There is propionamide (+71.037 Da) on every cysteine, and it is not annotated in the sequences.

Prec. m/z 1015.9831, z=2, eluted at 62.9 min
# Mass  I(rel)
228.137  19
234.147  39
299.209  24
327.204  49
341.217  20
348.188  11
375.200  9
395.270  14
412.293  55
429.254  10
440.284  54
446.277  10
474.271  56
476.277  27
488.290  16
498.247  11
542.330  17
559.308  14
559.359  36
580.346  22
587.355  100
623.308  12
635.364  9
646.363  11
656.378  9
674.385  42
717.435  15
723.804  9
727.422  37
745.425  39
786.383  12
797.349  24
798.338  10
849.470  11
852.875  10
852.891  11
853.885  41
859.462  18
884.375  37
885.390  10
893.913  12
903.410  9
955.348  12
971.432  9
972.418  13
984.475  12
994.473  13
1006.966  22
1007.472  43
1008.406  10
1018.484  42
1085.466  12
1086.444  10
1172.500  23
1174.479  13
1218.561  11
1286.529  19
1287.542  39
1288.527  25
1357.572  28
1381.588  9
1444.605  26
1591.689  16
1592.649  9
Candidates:
1) GGLVLFSANSNSSCM[+15.9949]ELSK (confident, 99%)
PTMs: oxidation on M15
Molecular formula: C84H139N23O31S2
Calculated monoisotopic mass: 2029.9449 Da
Matched intensity: 61%
Backbone bonds with an ion: 14 of 18
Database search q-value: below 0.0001
Protein match: Phosphoribosyl pyrophosphate synthase-associated protein 2 (PRPSAP2, O60256)
Protein positions: 18-36
Observed mass: 2029.952 Da
Stretches of unproven order: G1-L3, E16-L17, S18-K19
Peaks accounted for: 228.137 b3 | 234.147 y2 | 299.209 a4 | 327.204 b4 | 412.293 a5 | 440.284 b5 | 476.277 y4 | 559.308 y5-64 | 559.359 a6 | 587.355 b6 | 623.308 y5 | 656.378 b7-18 | 674.385 b7 | 717.435 a8 | 727.422 b8-18 | 745.425 b8 | 797.349 y6 | 852.875 y15^2+ | 859.462 b9 | 884.375 y7 | 893.913 y16-17^2+ | 971.432 y8 | 1006.966 precursor-18^2+ | 1007.472 precursor-17^2+ | 1085.466 y9 | 1172.500 y10 | 1286.529 y11 | 1357.572 y12 | 1444.605 y13 | 1591.689 y14

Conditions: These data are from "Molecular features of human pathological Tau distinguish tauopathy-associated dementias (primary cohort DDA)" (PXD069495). Sample source (organism): Homo sapiens. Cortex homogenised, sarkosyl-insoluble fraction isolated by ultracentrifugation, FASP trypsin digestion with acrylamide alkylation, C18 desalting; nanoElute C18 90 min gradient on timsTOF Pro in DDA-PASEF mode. Recorded for this sample: material: cerebral cortex; clinical group: chronic traumatic encephalopathy; extract: sarkosyl-insoluble fraction. Cleaved with trypsin. The data come from timsTOF Pro.